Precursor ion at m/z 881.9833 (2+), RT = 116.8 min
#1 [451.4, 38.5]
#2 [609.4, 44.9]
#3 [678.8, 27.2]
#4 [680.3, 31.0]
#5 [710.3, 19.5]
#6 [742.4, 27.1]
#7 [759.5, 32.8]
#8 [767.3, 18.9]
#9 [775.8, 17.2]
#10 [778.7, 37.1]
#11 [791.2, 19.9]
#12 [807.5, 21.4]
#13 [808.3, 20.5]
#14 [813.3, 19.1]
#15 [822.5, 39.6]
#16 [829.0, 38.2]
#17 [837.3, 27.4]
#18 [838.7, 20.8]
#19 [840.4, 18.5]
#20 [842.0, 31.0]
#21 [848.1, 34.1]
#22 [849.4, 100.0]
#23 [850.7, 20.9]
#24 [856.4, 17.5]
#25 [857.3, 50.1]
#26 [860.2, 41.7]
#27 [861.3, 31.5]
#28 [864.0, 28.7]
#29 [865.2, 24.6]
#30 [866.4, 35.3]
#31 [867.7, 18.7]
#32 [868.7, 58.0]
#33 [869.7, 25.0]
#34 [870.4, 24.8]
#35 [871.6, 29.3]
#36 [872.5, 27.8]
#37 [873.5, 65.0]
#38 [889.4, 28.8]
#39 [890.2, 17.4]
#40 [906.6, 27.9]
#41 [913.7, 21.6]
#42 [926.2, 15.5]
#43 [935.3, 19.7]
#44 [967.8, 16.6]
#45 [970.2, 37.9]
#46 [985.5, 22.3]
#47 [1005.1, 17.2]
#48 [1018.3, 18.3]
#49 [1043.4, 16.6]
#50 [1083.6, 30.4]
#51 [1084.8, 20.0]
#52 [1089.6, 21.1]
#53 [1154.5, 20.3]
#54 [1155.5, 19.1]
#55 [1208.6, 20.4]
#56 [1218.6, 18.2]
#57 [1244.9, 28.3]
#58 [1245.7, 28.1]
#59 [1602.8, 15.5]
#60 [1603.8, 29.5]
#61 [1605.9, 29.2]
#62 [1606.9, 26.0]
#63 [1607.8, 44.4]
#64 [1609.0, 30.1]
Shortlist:
- [+304.2071]-C[+57.0215]YNDLLASAK[+304.2071] | near certain, 98%
Modified residues: a TMTpro tag on the N-terminus, carbamidomethylation on C1 and a TMTpro tag on K10 | Formula: C65[13C]14H129N15[15N]4O23S | Monoisotopic mass: 1761.9581 Da | Intensity explained: 19% | Source protein: Centrosomal protein of 55 kDa (CEP55, Q53EZ4) | Residues whose order the peaks leave open: C1-N3, S8-A9
Assignments: 451.4 y1, 609.4 y3, 680.3 y4, 742.4 b3, 840.4 b4-NH3, 857.3 b4, 906.6 y6, 970.2 b5, 1083.6 b6, 1084.8 b6 iso1, 1154.5 b7

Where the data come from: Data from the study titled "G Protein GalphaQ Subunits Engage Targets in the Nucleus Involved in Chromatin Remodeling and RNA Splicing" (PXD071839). The material is from Homo sapiens. The sample: strain: HEK293A; material: cells; extract: streptavidin pulldown of biotinylated proteins; multiplexed conditions: Galphaq(Q209L)-TurboID, Galphaq(wild type)-TurboID, TurboID-CaaX control. The peptides come from proteins digested with trypsin. Instrument and fragmentation method: Orbitrap Fusion, CID. Low-resolution MS/MS; allow 0.5 m/z on fragment masses.